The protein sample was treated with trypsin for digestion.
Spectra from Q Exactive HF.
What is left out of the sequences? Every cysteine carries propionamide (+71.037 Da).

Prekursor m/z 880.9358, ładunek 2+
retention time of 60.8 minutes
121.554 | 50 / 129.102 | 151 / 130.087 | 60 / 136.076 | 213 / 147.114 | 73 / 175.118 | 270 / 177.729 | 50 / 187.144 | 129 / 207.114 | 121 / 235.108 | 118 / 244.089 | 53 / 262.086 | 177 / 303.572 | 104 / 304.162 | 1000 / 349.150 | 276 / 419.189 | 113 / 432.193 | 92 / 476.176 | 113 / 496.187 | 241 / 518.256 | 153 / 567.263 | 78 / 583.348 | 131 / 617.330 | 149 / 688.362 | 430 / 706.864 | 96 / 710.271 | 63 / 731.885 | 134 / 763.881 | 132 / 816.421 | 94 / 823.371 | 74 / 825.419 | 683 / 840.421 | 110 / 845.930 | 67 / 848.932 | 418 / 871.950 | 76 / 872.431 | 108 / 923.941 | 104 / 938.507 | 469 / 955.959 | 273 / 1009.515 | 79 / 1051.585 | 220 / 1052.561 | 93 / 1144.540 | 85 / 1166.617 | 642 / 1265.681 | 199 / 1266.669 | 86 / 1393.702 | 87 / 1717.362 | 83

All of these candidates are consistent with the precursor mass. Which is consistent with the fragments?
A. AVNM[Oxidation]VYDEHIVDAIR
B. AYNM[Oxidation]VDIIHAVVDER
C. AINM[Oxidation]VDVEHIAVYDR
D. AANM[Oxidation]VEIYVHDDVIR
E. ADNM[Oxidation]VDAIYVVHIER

B
Per candidate, the matched b and y ions number 2 for A, 19 for B, 1 for C, 3 for D and 2 for E.

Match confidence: 99%
Marked peaks: 136.076 [imm(Y)], 175.118 [y1], 207.114 [a2], 235.108 [b2], 262.086 [internal NM[Oxidation]], 304.162 [y2], 349.150 [b3], 419.189 [y3], 496.187 [b4], 518.256 [y4], 617.330 [y5], 688.362 [y6], 706.864 [y12 2+], 710.271 [b6], 731.885 [y13-CH4SO 2+], 763.881 [y13 2+], 823.371 [b7], 825.419 [y7], 848.932 [precursor-CH4SO 2+], 872.431 [precursor-NH3 2+], 938.507 [y8], 1009.515 [b9-CH4SO], 1051.585 [y9], 1144.540 [b10], 1166.617 [y10], 1265.681 [y11], 1393.702 [b13-CH4SO]